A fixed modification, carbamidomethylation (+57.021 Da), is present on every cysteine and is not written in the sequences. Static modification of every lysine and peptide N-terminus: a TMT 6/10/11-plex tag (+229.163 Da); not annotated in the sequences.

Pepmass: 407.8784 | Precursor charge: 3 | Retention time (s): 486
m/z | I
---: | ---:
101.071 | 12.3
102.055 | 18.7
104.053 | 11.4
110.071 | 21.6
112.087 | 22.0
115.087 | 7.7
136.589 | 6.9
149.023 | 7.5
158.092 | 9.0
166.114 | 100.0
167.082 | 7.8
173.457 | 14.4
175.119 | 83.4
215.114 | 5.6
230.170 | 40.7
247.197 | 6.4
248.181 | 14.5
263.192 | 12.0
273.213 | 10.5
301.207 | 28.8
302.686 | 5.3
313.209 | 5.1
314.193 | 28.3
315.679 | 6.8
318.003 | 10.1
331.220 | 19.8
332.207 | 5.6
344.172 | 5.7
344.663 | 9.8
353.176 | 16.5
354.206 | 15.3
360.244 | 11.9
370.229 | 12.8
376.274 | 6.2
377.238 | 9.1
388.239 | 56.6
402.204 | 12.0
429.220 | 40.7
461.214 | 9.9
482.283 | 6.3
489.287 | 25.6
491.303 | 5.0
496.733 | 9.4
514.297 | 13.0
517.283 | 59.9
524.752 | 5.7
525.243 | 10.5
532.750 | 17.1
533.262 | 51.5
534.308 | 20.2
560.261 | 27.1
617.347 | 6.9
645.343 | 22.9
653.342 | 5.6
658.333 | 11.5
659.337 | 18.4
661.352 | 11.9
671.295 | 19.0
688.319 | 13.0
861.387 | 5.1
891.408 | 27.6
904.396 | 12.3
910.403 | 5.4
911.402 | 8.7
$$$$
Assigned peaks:
y1 +R	175.12
y2 +R	331.22
y2 2+	166.11
y5 2+ +QMD	353.18
y7 2+ +SE	461.21
b1 +A	301.21
b2 +S	388.24
b3 +E	517.28
b4 +Q	645.34
b6 +MD	891.41
y1-NH3	158.09
y2-H2O	313.21
y2-NH3	314.19
y3-NH3	429.22
y3-NH3 2+	215.11
y4-NH3	560.26
y5-NH3	688.32
y5-H2O 2+	344.17
y5-NH3 2+	344.66
y7-NH3	904.40
b2-H2O	370.23
a1	273.21
a2	360.24
a3	489.29
a4	617.35
parent-NH3 3+	402.20
Imm-Q	101.07
Imm-E	102.06
Imm-M	104.05
Imm-R-NH3	112.09
intact tag	230.17
Ranked matches:
#1 ASEQMDRR, 99%
Mass error: -0.1 ppm | Bond coverage: 6 of 7 | Species: Homo sapiens | Neutral mass: 1220.613 Da

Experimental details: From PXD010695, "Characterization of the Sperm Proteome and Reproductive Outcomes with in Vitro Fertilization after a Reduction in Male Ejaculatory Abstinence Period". Taxonomy: Homo sapiens. Experimental condition: material: sperm from semen; clinical group: normal. Protein cleavage by trypsin. The fragmentation method was HCD, and the measurements were made on Orbitrap Fusion.